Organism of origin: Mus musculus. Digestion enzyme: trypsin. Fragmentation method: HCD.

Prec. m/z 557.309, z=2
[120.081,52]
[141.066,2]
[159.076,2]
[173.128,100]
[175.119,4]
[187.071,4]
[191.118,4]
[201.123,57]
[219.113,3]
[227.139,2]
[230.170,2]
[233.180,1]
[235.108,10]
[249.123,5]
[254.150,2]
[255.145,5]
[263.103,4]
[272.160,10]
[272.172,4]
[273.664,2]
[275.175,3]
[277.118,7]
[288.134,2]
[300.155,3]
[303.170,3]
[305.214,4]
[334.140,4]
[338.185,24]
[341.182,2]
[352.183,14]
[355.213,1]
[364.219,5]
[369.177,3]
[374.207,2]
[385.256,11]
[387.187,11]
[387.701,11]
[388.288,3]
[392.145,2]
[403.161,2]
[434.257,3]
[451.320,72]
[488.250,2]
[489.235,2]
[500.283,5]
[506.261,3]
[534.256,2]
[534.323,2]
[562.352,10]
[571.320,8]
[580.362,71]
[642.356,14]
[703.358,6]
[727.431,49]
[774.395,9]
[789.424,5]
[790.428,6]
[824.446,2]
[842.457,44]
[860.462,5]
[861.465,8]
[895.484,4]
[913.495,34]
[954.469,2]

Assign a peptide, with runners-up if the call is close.
1) SLADFEK[TMTpro], high

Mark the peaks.
173.128 a2, 451.320 y1, 580.362 y2, 201.123 b2, 120.081 Imm-F, 727.431 y3, 842.457 y4, 913.495 y5, 387.187 b4, 235.108 internal DF-CO, 562.352 y2-H2O, 272.160 b3, 277.118 internal FE, 249.123 internal FE-CO, 187.071 internal AD, 334.140 internal ADF, 305.214 cleaved tag, 263.103 internal DF, 895.484 y5-H2O, 369.177 b4-H2O, 300.155 internal LAD, 506.261 a5, 824.446 y4-H2O, 534.256 b5, 159.076 internal AD-CO, 254.150 b3-H2O, 392.145 internal DFE

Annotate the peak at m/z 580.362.
m/z 580.362, ion y2, the last 2 residues (EK), charge 1+.

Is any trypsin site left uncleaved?
Zero missed sites.

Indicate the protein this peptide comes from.
26S proteasome non-ATPase regulatory subunit 11 (Psmd11, Q8BG32), residues 298 to 304.

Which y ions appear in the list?
y1, y2, y3, y4 and y5.